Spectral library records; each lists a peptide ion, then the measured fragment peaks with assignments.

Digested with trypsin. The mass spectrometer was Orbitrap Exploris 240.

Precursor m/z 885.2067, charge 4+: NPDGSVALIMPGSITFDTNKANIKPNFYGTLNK
195.077/860 (b2-NH3);203.085/1152;212.103/1557 (b2);224.103/1514 (internal PGS-H2O);226.118/1377;227.819/2140;242.113/1831 (internal PGS);261.156/1350 (y2);
298.213/1851 (internal ALI);327.203/1039;337.187/1031;453.173/1164 (b5-H2O);454.155/879 (b5-NH3);471.184/1075 (b5);532.308/1212 (y5);552.240/1909 (b6-H2O);
570.252/1157 (b6);623.276/952 (b7-H2O);624.259/1575 (b7-NH3);636.326/2052;640.329/1182;641.287/3730 (b7);695.372/1123 (y6);718.340/1318;
736.357/1994 (b8-H2O);737.349/2041 (b8-NH3);754.370/5807 (b8);792.414/2130;841.442/1106;842.440/1350 (y7);847.442/5601 (y23^3);850.436/1456 (b9-NH3);
867.457/3565 (b9);891.124/1189 (y24^3);891.457/3172 (y24^3 13C);924.480/1038;969.503/977 (y17^2);977.495/909;998.498/972 (b10);1018.506/967;
1034.518/2868;1043.041/2448 (y18^2);1053.535/7722 (y9);1085.051/1019 (y19-NH3^2);1093.566/4738 (y19^2);1133.592/868;1150.102/1043 (y20^2);1181.632/2317 (y10);
1197.610/882;1206.618/911;1222.132/1650 (y22^2);1222.634/2726 (y22^2 13C);1246.617/892;1261.651/1344 (y23-H2O^2);1262.150/2274 (y23-NH3^2);1270.662/9999 (y23^2);
1336.182/1559 (y24^2);1359.693/1120;1365.744/1058;1392.723/908 (y25^2);1430.736/1023;1431.736/1023;1480.790/1010;1487.793/1357
P(correct): 99%

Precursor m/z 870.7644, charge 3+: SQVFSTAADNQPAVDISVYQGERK
169.097/556 (internal PA);181.061/1016;198.089/316 (b2-H2O);199.071/818 (b2-NH3);203.086/1338;216.098/9999 (b2);219.149/424 (internal VF-CO);227.822/1501;
235.108/362 (internal FS);243.108/302 (internal NQ);247.144/384 (internal VF);298.141/299 (b3-NH3);303.214/455 (y2);315.166/4106 (b3);318.143/340;358.137/413 (internal DNQ);
383.193/643 (internal PAVD);429.172/397 (internal ADNQ);434.241/365 (a4);462.236/482 (b4);489.280/463 (y4);500.212/553;617.337/644 (y5);632.308/339 (b6-H2O);
647.349/300 (y11^2);688.292/454;721.359/410 (b7);731.389/2108 (y13^2);780.403/1205 (y6);795.411/300 (y14^2);838.403/576;852.439/649 (y15^2);
864.451/312;879.467/586 (y7);909.957/536 (y16^2);942.504/327;945.469/1366 (y17^2);951.490/384;966.501/2051 (y8);978.022/466;
980.989/1123 (y18^2);1023.014/320;1031.511/437 (y19^2);1032.022/724 (y19^2 13C);1042.542/322;1066.517/909 (y20-NH3^2);1075.030/1070 (y20^2);1079.590/1098 (y9);
1099.563/684;1107.073/616;1148.564/1562 (y21^2);1165.589/355;1171.047/344;1194.613/2279 (y10);1198.100/559 (y22^2);1204.633/712;
1293.680/995 (y11);1333.671/1139;1364.719/658 (y12);1443.760/352 (y13-H2O);1444.758/427 (y13-H2O 13C);1461.770/6684 (y13);1622.543/311;1819.921/304
P(correct): 99%

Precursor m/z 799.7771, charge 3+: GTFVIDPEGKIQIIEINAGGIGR
175.119/1102 (y1);187.144/965;202.066/1263;202.089/1071;203.083/4587;213.160/1224;215.139/1158;227.810/1391;
227.825/3896;228.135/1929;243.109/1368;270.182/920;288.134/2778 (b3-H2O);299.172/673;306.144/1051 (b3);311.172/680;
312.177/1291;313.224/708;328.198/1379 (y3-NH3);329.182/1137;341.220/818;342.177/821;356.193/3381;405.213/953 (b4);
409.282/877;410.240/2085;412.255/896;424.255/1299;427.267/1207;438.234/5497;440.212/770;441.282/1048;
452.249/1380;454.302/700;455.261/7987;457.242/752;459.265/832 (y5);460.276/1048;469.275/2597;523.323/4577;
530.303/743 (y6);538.298/1159;540.350/5580;551.318/6264;556.310/760;568.345/9999;634.356/1140;641.400/726;
644.349/2054 (y7);651.384/2036;652.369/2053;669.390/3420;757.433/982 (y8);782.477/1821;783.467/1544;883.004/1833 (y17^2);
886.474/1531 (y9);956.539/1157;999.550/1351 (y10);1112.643/928 (y11);1146.637/1907;1192.054/825;1240.701/1114 (y12);2336.381/790
P(correct): 99%

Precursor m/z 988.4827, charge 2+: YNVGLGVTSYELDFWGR
157.133/1126;175.118/2354 (y1);186.086/783;197.128/927;203.085/5861;210.024/1725;214.118/986 (internal NV);214.154/1026;
227.819/7439;233.092/1100;242.150/996;248.159/995;250.119/1111 (a2);261.087/993 (b2-NH3);271.138/805 (internal NVG);272.172/966;
278.113/7861 (b2);300.154/804;301.114/791;315.202/1484;316.113/1722;327.202/985 (internal VGLG);339.202/776;346.176/1081;
377.180/964 (b3);389.179/1038;406.206/1043;411.221/1784;417.173/941 (b4-NH3);418.219/949 (y3);429.198/1295;502.264/1520;
519.293/1065;559.295/3775;565.288/4867 (y4);578.269/852;658.360/1251;673.378/1364;680.310/1632 (y5);685.311/794;
686.350/1189 (b7-NH3);713.342/1239;793.399/1334 (y6);802.417/1196;922.437/1878 (y7);970.475/1466;1022.073/813;1024.513/827;
1033.518/995;1057.468/775;1085.502/1492 (y8);1127.591/1985;1146.542/975;1172.533/3460 (y9);1193.633/958;1273.582/9247 (y10);
1372.652/1897 (y11);1429.671/9999 (y12);1542.752/1239 (y13);1543.752/1605 (y13 13C);1599.779/4931 (y14);1633.820/966;1699.866/1144;1824.849/1000
P(correct): 99%

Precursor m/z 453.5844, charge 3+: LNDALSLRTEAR
157.134/373 (internal AL-CO);158.093/400 (y1-NH3);158.648/159;159.076/254 (internal DA-CO);162.113/162;173.129/236;175.119/1110 (y1);183.113/1439;
185.129/232 (internal AL);187.072/190 (internal DA);194.081/180;200.140/379 (a2);203.086/1124;210.950/214;211.108/917 (b2-NH3);227.815/978;
228.134/754 (b2);230.077/477 (internal ND);246.156/3342 (y2);301.114/667 (internal NDA);324.912/261;326.135/523 (b3-NH3);351.167/219;356.722/188;
369.178/828;373.220/369 (y6^2);404.538/211;416.736/1432 (y7^2);464.765/330 (y8-NH3^2);473.278/3293 (y8^2);476.247/615 (y4);482.719/241;
508.796/6064 (y9^2);557.304/246 (b10^2);566.309/6489 (y10^2);605.814/467;606.312/549;614.326/606;614.817/3481 (y11-NH3^2);623.330/9999 (y11^2);
623.894/390;700.402/236;728.406/788 (y6-NH3);771.434/527;815.435/1953 (y7-NH3);858.467/258;859.812/185;886.467/661;
928.518/401 (y8-NH3);972.510/244;983.476/251;1000.501/475;1001.513/603;1035.402/211;1114.585/197 (y10-NH3);1192.040/195
P(correct): 99%